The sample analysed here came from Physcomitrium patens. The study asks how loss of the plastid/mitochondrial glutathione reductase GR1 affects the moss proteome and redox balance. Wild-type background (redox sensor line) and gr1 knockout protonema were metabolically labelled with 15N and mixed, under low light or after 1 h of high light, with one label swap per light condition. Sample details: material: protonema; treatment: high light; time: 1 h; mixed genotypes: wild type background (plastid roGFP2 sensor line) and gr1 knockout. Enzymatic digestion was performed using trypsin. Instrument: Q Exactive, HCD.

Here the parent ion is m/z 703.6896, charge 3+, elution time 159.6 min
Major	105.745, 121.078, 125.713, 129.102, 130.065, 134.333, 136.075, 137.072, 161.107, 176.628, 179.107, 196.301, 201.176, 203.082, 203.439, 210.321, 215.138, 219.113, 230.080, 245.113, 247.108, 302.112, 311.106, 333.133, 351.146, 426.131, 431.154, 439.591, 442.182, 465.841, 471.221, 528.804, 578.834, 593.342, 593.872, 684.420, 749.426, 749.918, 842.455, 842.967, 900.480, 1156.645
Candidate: YM[+15.9949]DWELVNETKPIWLR
Estimated probability: 90%
Runners-up: -
Modified residues: oxidation on M2
Formula: C98H145N23O27S
Error: +3.3 ppm
Matched intensity: 33%
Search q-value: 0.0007
Protein match: Histidine kinase/HSP90-like ATPase domain-containing protein (LOC112281433, A0A2K1KLP0)
Position in protein: 344-359
Observed mass: 2108.047 Da
Peak assignments: 136.075 is Y immonium, 684.420 is y5, 1156.645 is y9, 431.154 is int DWE, 311.106 is b2, 426.131 is b3, 842.455 is y13^2, 578.834 is y9^2, 749.426 is y12^2, 247.108 is b2-64